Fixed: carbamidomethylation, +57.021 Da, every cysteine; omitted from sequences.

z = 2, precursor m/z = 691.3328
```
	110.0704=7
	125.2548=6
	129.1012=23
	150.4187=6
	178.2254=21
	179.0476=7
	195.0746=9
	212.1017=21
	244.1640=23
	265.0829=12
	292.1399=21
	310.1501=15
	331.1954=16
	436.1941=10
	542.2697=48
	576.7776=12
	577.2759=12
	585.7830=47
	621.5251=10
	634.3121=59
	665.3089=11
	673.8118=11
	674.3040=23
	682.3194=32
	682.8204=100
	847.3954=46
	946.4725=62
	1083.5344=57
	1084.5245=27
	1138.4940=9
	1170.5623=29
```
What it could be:
  NPSHVNELCSPK [firm]
Modifications: only the fixed ones; Molecular formula: C57H92N18O20S; Theoretical neutral mass: 1380.6456 Da; Intensity explained: 79%; Neutral mass: 1380.651 Da; Residues the ladder does not order: N6-C9, P11-K12
Labelled peaks: 110.0704 = imm(H); 129.1012 = y1-H2O; 195.0746 = b2-NH3; 212.1017 = b2; 244.1640 = y2; 331.1954 = y3; 436.1941 = b4; 542.2697 = y9 2+; 576.7776 = y10-H2O 2+; 577.2759 = y10-NH3 2+; 585.7830 = y10 2+; 634.3121 = y11 2+; 682.3194 = p-H2O 2+; 682.8204 = p-NH3 2+; 847.3954 = y7; 946.4725 = y8; 1083.5344 = y9; 1138.4940 = b10; 1170.5623 = y10

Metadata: Proteolysis: trypsin. Instrument and fragmentation method: Orbitrap Fusion Lumos, HCD.